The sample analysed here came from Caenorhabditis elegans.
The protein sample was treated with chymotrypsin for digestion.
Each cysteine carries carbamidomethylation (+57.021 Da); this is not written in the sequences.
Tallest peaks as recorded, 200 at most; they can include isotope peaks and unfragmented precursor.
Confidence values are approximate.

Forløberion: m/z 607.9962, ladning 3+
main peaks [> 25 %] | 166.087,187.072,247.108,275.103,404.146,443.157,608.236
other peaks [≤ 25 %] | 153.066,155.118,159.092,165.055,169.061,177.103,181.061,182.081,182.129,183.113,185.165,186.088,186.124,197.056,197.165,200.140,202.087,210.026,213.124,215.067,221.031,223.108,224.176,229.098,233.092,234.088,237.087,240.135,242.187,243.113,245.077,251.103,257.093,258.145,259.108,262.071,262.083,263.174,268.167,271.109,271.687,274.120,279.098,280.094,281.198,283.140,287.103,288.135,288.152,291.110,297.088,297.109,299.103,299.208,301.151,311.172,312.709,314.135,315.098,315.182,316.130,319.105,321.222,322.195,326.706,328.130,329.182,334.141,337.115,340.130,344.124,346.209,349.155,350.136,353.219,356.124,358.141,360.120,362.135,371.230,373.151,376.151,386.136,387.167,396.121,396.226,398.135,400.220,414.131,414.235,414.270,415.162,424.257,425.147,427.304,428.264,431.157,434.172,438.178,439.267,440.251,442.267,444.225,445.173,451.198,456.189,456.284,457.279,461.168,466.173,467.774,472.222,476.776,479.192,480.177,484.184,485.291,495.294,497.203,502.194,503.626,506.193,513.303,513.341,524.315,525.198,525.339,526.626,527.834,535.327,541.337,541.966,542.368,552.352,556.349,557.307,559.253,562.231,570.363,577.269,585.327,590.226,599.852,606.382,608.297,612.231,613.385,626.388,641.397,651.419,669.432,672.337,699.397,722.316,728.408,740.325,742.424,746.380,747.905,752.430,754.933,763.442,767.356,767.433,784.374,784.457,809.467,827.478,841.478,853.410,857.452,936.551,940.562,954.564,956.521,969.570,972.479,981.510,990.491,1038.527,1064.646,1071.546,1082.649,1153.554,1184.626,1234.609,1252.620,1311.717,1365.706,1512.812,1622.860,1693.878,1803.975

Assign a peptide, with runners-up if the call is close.
#1 KAEKIVDGKIKWEDY - 0.99

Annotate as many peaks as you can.
159.092 → imm(W)
182.081 → y1
182.129 → b2-H2O
183.113 → b2-NH3
200.140 → b2
279.098 → y2-H2O
297.109 → y2
311.172 → b3-H2O
326.706 → b6-NH3 2+
329.182 → b3
439.267 → b4-H2O
440.251 → b4-NH3
457.279 → b4
476.776 → b9-NH3 2+
485.291 → b9 2+
542.368 → a5
552.352 → b5-H2O
570.363 → b5
612.231 → y4
651.419 → b6-H2O
669.432 → b6
722.316 → y5-H2O
740.325 → y5
754.933 → b13-NH3 2+
763.442 → b13 2+
767.433 → b7-NH3
784.457 → b7
841.478 → b8
853.410 → y6
969.570 → b9
981.510 → y7
1038.527 → y8
1064.646 → b10-H2O
1082.649 → b10
1153.554 → y9
1234.609 → y10-H2O
1252.620 → y10
1365.706 → y11
1693.878 → y14